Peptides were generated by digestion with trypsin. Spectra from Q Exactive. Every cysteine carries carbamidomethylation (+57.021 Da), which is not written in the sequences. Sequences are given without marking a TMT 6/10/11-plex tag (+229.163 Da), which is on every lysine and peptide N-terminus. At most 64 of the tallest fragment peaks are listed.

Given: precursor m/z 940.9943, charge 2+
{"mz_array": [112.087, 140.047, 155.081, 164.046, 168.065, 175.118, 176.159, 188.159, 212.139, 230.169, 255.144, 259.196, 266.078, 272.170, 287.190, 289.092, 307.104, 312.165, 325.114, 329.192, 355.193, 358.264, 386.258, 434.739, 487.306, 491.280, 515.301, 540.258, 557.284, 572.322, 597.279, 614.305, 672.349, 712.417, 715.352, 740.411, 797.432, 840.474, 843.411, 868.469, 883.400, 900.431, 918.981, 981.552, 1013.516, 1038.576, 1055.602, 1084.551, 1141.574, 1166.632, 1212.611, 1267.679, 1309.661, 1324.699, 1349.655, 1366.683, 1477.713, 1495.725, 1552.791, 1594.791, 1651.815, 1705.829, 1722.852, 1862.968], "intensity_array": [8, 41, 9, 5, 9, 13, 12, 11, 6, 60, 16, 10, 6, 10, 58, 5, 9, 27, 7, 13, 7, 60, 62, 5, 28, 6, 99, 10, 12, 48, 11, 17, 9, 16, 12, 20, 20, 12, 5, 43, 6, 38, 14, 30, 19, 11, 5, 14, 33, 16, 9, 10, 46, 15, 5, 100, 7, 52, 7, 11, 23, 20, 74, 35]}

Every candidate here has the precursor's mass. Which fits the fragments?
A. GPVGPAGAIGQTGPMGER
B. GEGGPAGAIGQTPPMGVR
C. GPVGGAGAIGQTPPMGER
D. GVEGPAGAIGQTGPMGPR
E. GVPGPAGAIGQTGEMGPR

GVEGPAGAIGQTGPMGPR (D). Matched b and y ion counts: 3 for A, 3 for B, 3 for C, 29 for D and 8 for E.

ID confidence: 0.99
Peak identities: 112.087: imm R-NH3, 155.081: int GP, 175.118: y1, 230.169: cleaved tag, 255.144: y2-NH3, 259.196: a1, 272.170: y2, 287.190: b1, 312.165: y3-NH3, 329.192: y3, 358.264: a2, 386.258: b2, 487.306: a3, 515.301: b3, 540.258: y5-NH3, 557.284: y5, 572.322: b4, 597.279: y6-NH3, 614.305: y6, 712.417: a6, 715.352: y7, 740.411: b6, 797.432: b7, 840.474: a8, 843.411: y8, 868.469: b8, 883.400: y9-NH3, 900.431: y9, 981.552: b9, 1013.516: y10, 1038.576: b10, 1084.551: y11, 1141.574: y12, 1166.632: b11, 1212.611: y13, 1267.679: b12, 1309.661: y14, 1324.699: b13, 1349.655: y15-NH3, 1366.683: y15, 1477.713: y16-H2O, 1495.725: y16, 1552.791: b15, 1594.791: y17